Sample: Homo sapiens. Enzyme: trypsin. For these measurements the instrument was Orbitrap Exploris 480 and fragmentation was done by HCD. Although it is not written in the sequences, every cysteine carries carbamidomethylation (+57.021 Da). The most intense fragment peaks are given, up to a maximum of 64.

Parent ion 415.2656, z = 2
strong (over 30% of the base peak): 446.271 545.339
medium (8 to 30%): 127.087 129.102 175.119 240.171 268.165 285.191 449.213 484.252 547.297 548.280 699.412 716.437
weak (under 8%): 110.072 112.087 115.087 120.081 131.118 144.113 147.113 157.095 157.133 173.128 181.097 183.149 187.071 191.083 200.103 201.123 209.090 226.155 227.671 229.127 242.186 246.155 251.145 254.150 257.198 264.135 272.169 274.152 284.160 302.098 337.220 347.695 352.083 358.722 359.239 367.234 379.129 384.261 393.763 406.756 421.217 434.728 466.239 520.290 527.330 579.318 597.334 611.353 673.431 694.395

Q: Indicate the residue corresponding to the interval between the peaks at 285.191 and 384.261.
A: The residue mass of valine (V) is 99.068, which matches the gap of 99.070.

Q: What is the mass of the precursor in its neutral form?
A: Neutral mass = 2 × (m/z − 1.00728) = 828.517 Da.

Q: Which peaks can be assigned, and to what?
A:
y1	175.119
y2	246.155
y3	359.239
y4	446.271
y5	545.339
y6	716.437
y6++	358.722
b2	285.191
b3	384.261
y2-NH3	229.127
y5-H2O	527.330
y6-NH3	699.412
b2-NH3	268.165
b3-NH3	367.234
a2	257.198
precursor-NH3++	406.756
internal SL-CO	173.128
internal SL	201.123
R-NH3 immonium	112.087

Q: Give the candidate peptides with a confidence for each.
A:
* LK[Carbamyl]VSLAR (probable, 90%)

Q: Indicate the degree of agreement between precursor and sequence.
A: Computed m/z 415.2663, giving -1.8 ppm error.

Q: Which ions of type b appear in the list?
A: b2 and b3.

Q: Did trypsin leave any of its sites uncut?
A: There are none.